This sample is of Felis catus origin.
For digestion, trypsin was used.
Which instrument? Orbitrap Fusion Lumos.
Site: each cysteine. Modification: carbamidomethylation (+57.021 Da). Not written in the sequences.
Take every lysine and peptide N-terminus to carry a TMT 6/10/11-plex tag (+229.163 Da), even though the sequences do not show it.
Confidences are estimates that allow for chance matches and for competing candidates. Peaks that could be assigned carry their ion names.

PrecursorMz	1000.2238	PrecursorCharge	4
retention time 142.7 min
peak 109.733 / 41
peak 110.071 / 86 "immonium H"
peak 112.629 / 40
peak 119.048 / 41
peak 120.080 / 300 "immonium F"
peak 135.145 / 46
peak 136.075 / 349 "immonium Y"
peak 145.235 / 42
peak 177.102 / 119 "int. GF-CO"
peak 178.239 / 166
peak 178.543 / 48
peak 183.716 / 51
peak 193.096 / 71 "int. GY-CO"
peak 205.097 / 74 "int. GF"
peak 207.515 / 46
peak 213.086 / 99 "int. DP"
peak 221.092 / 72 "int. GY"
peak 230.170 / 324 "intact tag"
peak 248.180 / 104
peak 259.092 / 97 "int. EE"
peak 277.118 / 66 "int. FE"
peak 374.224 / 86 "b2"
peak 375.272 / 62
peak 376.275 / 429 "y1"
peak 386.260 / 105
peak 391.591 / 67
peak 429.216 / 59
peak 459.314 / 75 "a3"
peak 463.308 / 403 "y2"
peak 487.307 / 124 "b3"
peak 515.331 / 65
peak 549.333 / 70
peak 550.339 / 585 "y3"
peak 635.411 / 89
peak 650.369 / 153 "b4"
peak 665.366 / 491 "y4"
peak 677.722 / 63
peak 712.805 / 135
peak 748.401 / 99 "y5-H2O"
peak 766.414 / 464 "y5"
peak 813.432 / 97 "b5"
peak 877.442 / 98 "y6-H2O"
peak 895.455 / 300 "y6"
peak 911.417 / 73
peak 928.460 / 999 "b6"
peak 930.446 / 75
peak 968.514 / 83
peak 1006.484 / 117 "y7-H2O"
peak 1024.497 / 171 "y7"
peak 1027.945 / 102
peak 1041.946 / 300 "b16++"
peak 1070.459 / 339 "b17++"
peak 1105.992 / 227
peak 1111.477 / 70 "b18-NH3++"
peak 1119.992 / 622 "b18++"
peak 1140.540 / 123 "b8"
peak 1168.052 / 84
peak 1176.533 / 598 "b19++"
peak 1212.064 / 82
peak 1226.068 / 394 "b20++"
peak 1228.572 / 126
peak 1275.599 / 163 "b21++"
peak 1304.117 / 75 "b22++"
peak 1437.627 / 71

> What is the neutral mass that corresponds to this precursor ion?
Mass (neutral) 3996.866 Da, computed as (m/z − 1.00728) × 4.

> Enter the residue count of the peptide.
32 amino acid residues.

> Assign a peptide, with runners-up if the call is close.
SGIYYDPDCSSENLDHGVLVVGYGFEETDSSK (prob. 99%)